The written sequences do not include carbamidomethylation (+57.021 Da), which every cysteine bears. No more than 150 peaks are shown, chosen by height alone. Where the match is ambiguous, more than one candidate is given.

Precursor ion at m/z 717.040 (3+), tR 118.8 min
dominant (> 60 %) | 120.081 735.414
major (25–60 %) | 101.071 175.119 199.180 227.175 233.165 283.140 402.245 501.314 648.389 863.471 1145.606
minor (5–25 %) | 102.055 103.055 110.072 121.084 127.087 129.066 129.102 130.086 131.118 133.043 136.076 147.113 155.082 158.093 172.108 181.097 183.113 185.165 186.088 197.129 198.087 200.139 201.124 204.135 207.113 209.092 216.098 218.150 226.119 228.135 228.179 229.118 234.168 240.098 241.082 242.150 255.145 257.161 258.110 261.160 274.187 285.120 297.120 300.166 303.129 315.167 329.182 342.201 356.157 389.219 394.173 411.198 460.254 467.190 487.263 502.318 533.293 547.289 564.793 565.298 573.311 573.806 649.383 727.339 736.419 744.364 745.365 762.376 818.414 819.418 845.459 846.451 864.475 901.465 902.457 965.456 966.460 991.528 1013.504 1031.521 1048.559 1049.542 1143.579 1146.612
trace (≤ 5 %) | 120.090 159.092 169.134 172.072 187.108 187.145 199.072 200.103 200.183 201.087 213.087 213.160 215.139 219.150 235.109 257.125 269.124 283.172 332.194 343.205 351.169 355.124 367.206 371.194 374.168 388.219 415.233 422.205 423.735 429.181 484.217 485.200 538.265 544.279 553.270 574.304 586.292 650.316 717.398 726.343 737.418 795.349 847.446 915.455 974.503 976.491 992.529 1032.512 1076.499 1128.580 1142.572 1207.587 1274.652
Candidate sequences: {"FLQASNTIEPGQQSFVQVR": "very strong"}
Chemical formula: C95H149N27O30
Bonds covered: 16 of 18
Protein's organism: Homo sapiens
Precursor neutral mass: 2148.098 Da
Order not shown by the fragments: F1-L2, N6-T7
Fragment ions: y1 (175.119) | y2 (274.187) | y3 (402.245) | y4 (501.314) | y5 (648.389) | y6 (735.414) | y7 (863.471) | y8 (991.528) | y9 (1048.559) | y10 (1145.606) | y10++ (573.311) | y11 (1274.652) | b2 (261.160) | b3 (389.219) | b4 (460.254) | b5 (547.289) | b7 (762.376) | y1-NH3 (158.093) | y2-NH3 (257.161) | y7-H2O (845.459) | y7-NH3 (846.451) | y8-NH3 (974.503) | y8-H2O++ (487.263) | y9-NH3 (1031.521) | y10-NH3 (1128.580) | y10-NH3++ (564.793) | b7-H2O (744.364) | a2 (233.165) | int. PG-CO (127.087) | int. PG (155.082) | int. QA-CO (172.108) | int. GQ (186.088) | int. TI-CO (187.145) | int. TI-H2O (197.129) | int. NT-H2O (198.087) | int. QA (200.103) | int. VQ-CO (200.139) | int. SF-CO (207.113) | int. TI (215.139) | int. NT (216.098) | int. VQ (228.135) | int. SF (235.109) | int. LQ (242.150) | int. QQ (257.125) | int. PGQ (283.140) | int. SNT-H2O (285.120) | int. SNT (303.129) | int. NTI (329.182) | int. ASNT (374.168) | int. PGQQ (411.198) | Q immonium (101.071) | E immonium (102.055) | F immonium (120.081) | F immonium M+1 (121.084) | a2 M+1 (234.168) | y4 M+1 (502.318) | y10-NH3++ M+1 (565.298) | y6 M+1 (736.419) | y6 M+2 (737.418) | b7-H2O M+1 (745.365) | y7 M+1 (864.475) | y8 M+1 (992.529) | y10 M+1 (1146.612)

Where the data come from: The sample comes from Homo sapiens. Sample details: strain: HUVEC (primary human umbilical vein endothelial cells); material: endothelial cells; extract: cytoplasmic protein fraction; treatment: untreated control; method: Q Exactive, data-dependent acquisition, label-free. Fragmentation type: HCD.